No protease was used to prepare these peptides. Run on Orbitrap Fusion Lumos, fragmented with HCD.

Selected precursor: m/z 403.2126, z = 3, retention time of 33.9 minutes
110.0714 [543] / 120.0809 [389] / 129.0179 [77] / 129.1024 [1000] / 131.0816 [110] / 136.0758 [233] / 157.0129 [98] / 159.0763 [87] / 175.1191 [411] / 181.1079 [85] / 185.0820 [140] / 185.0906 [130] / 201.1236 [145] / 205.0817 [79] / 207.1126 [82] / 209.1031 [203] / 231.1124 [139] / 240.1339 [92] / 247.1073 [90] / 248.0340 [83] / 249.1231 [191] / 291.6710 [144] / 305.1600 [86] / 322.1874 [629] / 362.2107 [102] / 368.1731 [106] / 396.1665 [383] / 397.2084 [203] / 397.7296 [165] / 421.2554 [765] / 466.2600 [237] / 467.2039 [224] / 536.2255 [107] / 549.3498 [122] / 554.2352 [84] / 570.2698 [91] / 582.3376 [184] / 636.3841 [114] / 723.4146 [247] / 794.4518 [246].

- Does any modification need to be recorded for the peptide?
  No, there is none to report.

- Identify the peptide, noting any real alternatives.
  1. EFHASSKVFR - 0.99

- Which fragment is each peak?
  imm H 110.07 | imm F 120.08 | internal AS-CO 131.08 | internal AS 159.08 | y1 175.12 | internal HA-CO 181.11 | internal HA 209.10 | a2 249.12 | y2-NH3 305.16 | y2 322.19 | y6^2+ 362.21 | b3-H2O 396.17 | p-H2O^3+ 397.21 | y7^2+ 397.73 | y3 421.26 | y8^2+ 466.26 | b4-H2O 467.20 | y4 549.35 | b5-H2O 554.24 | y5 636.38 | y6 723.41 | y7 794.45

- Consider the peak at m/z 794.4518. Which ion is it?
  m/z 794.4518 is identified as y7, representing the last 7 residues (ASSKVFR), charge 1+.

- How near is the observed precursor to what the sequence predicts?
  Calculated m/z 403.2121 implies an error of +1.2 ppm.

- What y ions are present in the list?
  y1, y2, y3, y4, y5, y6, y7 and y8.